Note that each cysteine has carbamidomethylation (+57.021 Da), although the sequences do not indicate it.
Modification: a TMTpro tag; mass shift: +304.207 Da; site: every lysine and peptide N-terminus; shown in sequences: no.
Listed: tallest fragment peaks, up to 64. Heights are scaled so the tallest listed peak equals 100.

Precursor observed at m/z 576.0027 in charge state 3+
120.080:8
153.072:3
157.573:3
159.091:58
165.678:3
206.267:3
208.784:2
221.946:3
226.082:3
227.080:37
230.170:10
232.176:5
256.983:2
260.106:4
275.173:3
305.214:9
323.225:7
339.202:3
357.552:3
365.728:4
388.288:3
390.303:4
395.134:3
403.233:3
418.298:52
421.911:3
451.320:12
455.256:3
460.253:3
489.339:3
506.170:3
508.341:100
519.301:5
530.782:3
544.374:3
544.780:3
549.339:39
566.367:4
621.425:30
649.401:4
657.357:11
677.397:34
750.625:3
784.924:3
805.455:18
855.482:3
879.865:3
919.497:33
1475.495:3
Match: LMQQNWIGK - firm, 99%
Theoretical neutral mass: 1724.9893 Da
Error: -1.7 ppm
Backbone bonds with an ion: 8 of 8
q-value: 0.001
Stretches of unproven order: none
Annotation: imm. W = 159.091 | int(MQ) = 260.106 | whole tag = 305.214 | a1 = 390.303 | b1 = 418.298 | y1 = 451.320 | y2 = 508.341 | b2 = 549.339 | y3 = 621.425 | a3 = 649.401 | b3 = 677.397 | b4 = 805.455 | b5 = 919.497

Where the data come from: The protease here was trypsin. For these measurements the instrument was Orbitrap Exploris 480. Note that fragments of known charge are reported as if singly charged.